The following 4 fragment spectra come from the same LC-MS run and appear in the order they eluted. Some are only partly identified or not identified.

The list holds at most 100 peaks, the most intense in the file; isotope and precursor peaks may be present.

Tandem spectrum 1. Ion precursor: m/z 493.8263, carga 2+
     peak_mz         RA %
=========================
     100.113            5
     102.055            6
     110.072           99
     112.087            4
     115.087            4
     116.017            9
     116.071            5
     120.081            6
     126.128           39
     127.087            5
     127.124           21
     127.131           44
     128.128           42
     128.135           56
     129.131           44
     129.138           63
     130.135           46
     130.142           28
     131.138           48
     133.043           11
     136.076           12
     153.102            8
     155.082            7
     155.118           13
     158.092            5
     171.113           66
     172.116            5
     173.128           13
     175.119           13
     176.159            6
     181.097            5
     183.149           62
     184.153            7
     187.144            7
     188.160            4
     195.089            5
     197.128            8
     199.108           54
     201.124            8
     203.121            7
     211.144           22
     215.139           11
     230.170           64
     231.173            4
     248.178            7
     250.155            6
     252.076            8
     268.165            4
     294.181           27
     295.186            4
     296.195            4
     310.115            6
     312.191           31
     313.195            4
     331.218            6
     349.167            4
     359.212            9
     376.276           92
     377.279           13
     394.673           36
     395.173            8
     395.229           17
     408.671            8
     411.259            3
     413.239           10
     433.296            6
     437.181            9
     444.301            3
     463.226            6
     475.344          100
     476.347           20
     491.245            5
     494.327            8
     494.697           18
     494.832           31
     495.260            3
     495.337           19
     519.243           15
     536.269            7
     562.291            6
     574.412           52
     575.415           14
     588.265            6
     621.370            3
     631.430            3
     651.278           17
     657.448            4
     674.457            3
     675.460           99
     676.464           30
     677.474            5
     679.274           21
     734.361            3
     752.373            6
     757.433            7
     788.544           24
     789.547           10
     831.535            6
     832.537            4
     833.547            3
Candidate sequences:
#1 TPITVVK[TMT6plex] - 0.99
Modified residues: a TMT 6/10/11-plex tag on K7
Measured neutral mass: 985.638 Da
Peak assignments: 126.128 = reporter, 127.124 = reporter, 127.131 = reporter, 128.128 = reporter, 128.135 = reporter, 129.131 = reporter, 129.138 = reporter, 130.135 = reporter, 130.142 = reporter, 131.138 = reporter, 171.113 = a2, 172.116 = a2 13C, 173.128 = int TV-CO, 181.097 = b2-H2O, 183.149 = int PI-CO, 184.153 = int PI-CO 13C, 187.144 = int IT-CO, 197.128 = int IT-H2O, 199.108 = b2, 201.124 = int TV, 211.144 = int PI, 215.139 = int IT, 230.170 = cleaved tag, 231.173 = cleaved tag 13C, 294.181 = b3-H2O, 295.186 = b3-H2O 13C, 312.191 = b3, 313.195 = b3 13C, 376.276 = y1, 377.279 = y1 13C, 395.229 = b4-H2O, 411.259 = int PITV, 413.239 = b4, 475.344 = y2, 476.347 = y2 13C, 574.412 = y3, 575.415 = y3 13C, 657.448 = y4-H2O, 675.460 = y4, 676.464 = y4 13C, 677.474 = y4 13C2, 788.544 = y5, 789.547 = y5 13C

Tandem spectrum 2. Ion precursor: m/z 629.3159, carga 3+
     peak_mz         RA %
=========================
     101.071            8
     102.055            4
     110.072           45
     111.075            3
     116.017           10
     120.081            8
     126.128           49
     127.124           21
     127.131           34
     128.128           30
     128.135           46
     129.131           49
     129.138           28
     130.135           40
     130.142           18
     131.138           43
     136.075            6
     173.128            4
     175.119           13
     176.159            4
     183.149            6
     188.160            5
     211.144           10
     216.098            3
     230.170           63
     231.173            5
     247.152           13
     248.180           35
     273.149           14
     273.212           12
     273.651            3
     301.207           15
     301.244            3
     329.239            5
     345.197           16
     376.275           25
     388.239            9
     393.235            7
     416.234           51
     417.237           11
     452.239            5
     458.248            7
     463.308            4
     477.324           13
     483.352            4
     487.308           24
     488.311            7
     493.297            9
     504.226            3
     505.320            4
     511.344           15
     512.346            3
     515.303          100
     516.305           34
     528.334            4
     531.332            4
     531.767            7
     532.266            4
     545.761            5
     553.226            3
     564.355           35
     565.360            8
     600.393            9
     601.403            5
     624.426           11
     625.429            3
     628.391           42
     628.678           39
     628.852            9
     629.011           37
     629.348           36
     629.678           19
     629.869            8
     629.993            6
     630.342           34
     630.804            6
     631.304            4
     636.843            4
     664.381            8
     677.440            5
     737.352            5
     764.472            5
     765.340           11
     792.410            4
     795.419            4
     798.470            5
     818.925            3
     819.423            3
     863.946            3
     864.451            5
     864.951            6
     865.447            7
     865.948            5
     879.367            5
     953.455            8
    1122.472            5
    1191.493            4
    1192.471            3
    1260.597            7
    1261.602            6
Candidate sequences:
#1 [TMT6plex]-VTTFC[Carbamidomethyl]DHMSNSK[TMT6plex] picked at isotope +1 - 0.65
Measured neutral mass: 1884.926 Da (M+1 peak)
Peak assignments: 110.072 = imm. H, 111.075 = imm. H 13C, 120.081 = imm. F, 126.128 = reporter, 127.124 = reporter, 127.131 = reporter, 128.128 = reporter, 128.135 = reporter, 129.131 = reporter, 129.138 = reporter, 130.135 = reporter, 130.142 = reporter, 131.138 = reporter, 230.170 = cleaved tag, 231.173 = cleaved tag 13C, 301.244 = a1, 329.239 = b1, 376.275 = y1, 463.308 = y2, 531.332 = b3, 545.761 = b7²⁺, 664.381 = y4, 795.419 = y5, 953.455 = b6

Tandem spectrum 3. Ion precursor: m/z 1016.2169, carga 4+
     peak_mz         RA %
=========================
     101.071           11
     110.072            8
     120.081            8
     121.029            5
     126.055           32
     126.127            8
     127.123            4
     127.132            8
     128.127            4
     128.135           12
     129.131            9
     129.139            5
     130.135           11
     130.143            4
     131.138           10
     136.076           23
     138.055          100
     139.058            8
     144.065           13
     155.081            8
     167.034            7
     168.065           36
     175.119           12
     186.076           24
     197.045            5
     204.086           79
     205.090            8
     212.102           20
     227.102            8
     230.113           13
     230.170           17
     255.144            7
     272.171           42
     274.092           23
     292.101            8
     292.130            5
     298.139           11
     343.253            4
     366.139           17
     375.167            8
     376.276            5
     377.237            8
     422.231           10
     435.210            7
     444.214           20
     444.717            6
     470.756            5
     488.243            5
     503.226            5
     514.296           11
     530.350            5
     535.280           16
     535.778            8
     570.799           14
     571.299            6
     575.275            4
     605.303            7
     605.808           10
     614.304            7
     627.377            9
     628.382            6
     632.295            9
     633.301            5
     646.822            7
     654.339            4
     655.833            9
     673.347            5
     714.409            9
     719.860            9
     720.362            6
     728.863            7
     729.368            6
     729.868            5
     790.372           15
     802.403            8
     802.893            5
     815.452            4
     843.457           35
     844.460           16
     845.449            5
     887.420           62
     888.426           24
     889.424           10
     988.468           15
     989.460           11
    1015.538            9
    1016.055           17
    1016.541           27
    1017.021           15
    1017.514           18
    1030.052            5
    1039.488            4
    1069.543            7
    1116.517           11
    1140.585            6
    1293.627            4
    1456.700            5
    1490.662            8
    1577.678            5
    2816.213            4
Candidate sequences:
#1 [TMT6plex]-FHLSEPEASTQFMTQNYQDSPNYQTPGTGSSEPR picked at isotope +1 - 0.95
Modified residues: a TMT 6/10/11-plex tag on the N-terminus
Measured neutral mass: 4060.838 Da (M+1 peak)
Peak assignments: 101.071 = imm. Q, 110.072 = imm. H, 120.081 = imm. F, 126.127 = reporter, 127.123 = reporter, 127.132 = reporter, 128.127 = reporter, 128.135 = reporter, 129.131 = reporter, 129.139 = reporter, 130.135 = reporter, 130.143 = reporter, 131.138 = reporter, 136.076 = imm. Y, 155.081 = int PG, 175.119 = y1, 212.102 = int PN, 227.102 = int EP, 230.113 = int TQ, 230.170 = cleaved tag, 255.144 = y2-NH3, 272.171 = y2, 292.130 = int YQ, 298.139 = int PEA, 375.167 = int PNY, 377.237 = b1, 422.231 = b5²⁺, 435.210 = y9-H2O²⁺, 444.214 = y9²⁺, 444.717 = y9²⁺ 13C, 470.756 = b6²⁺, 488.243 = y4, 514.296 = b2, 535.280 = b7²⁺, 535.778 = b7²⁺ 13C, 570.799 = b8²⁺, 571.299 = b8²⁺ 13C, 575.275 = y5, 605.303 = b9-H2O²⁺, 605.808 = b9-H2O²⁺ 13C, 614.304 = b9²⁺, 627.377 = b3, 628.382 = b3 13C, 632.295 = y6, 633.301 = y6 13C, 655.833 = b10-H2O²⁺, 714.409 = b4, 719.860 = b11-H2O²⁺, 720.362 = b11-H2O²⁺ 13C, 728.863 = b11²⁺, 729.368 = b11²⁺ 13C, 729.868 = b11²⁺ 13C2, 790.372 = y8, 802.403 = b12²⁺, 815.452 = a5, 843.457 = b5, 844.460 = b5 13C, 887.420 = y9, 888.426 = y9 13C, 889.424 = y9 13C2, 988.468 = y10, 1039.488 = b16²⁺, 1069.543 = b7, 1116.517 = y11, 1140.585 = b8, 1456.700 = b11, 1490.662 = y14, 2816.213 = y25-H2O

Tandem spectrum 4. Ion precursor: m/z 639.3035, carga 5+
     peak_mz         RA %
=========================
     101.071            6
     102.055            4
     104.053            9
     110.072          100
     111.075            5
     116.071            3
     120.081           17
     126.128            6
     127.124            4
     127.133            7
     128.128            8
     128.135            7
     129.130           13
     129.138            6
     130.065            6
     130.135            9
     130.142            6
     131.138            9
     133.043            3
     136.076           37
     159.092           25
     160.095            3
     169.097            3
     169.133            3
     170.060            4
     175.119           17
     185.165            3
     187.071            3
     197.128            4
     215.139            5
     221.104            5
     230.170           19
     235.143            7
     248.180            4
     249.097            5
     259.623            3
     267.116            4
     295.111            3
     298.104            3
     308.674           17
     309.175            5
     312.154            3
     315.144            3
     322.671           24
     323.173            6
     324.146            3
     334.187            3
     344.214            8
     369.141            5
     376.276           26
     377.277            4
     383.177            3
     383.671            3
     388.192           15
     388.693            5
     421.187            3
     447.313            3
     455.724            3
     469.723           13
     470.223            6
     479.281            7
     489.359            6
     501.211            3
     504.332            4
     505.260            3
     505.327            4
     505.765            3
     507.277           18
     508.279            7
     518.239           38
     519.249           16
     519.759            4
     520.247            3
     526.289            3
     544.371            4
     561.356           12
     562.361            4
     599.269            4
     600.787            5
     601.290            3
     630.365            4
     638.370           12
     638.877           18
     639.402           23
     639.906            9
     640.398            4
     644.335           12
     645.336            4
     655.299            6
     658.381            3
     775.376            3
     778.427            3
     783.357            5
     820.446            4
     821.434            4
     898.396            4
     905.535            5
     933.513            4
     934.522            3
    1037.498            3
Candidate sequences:
#1 [TMT6plex]-NYHMYVYPVHWQFGELDQHPMDR picked at isotope +1 - 0.99
Modified residues: a TMT 6/10/11-plex tag on the N-terminus
Taxon: Canis lupus
Measured neutral mass: 3191.481 Da (M+1 peak)
Peak assignments: 101.071 = imm. Q, 102.055 = imm. E, 104.053 = imm. M, 110.072 = imm. H, 111.075 = imm. H 13C, 120.081 = imm. F, 126.128 = reporter, 127.124 = reporter, 127.133 = reporter, 128.128 = reporter, 128.135 = reporter, 129.130 = reporter, 129.138 = reporter, 130.135 = reporter, 130.142 = reporter, 131.138 = reporter, 136.076 = imm. Y, 159.092 = imm. W, 160.095 = imm. W 13C, 169.133 = int PV-CO, 175.119 = y1, 187.071 = int GE, 197.128 = int PV, 230.170 = cleaved tag, 259.623 = y4²⁺, 267.116 = int MY-CO, 295.111 = int MY, 315.144 = int WQ, 322.671 = b3²⁺, 323.173 = b3²⁺ 13C, 324.146 = int HW, 334.187 = int PVH, 344.214 = b1, 383.177 = y6-H2O²⁺, 383.671 = y6-NH3²⁺, 388.192 = b4²⁺, 388.693 = b4²⁺ 13C, 421.187 = y3, 469.723 = b5²⁺, 470.223 = b5²⁺ 13C, 479.281 = a2, 501.211 = y4-NH3, 507.277 = b2, 508.279 = b2 13C, 518.239 = y4, 599.269 = y10²⁺, 600.787 = b7²⁺, 601.290 = b7²⁺ 13C, 644.335 = b3, 645.336 = b3 13C, 655.299 = y5, 775.376 = b4, 783.357 = y6, 1037.498 = b6

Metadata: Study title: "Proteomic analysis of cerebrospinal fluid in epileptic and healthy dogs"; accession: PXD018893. The sample under study is from Canis lupus familiaris. CSF proteins (35 µg) reduced, alkylated, acetone-precipitated, trypsin-digested, TMT sixplex labelled with pooled internal standard; nanoLC on 50 cm PepMap C18, 120 min gradient, Q Exactive Plus positive mode DDA Top8 with HCD. Recorded for this sample: material: cerebrospinal fluid. Digestion: trypsin. Tandem mass spectra were obtained on Q Exactive Plus.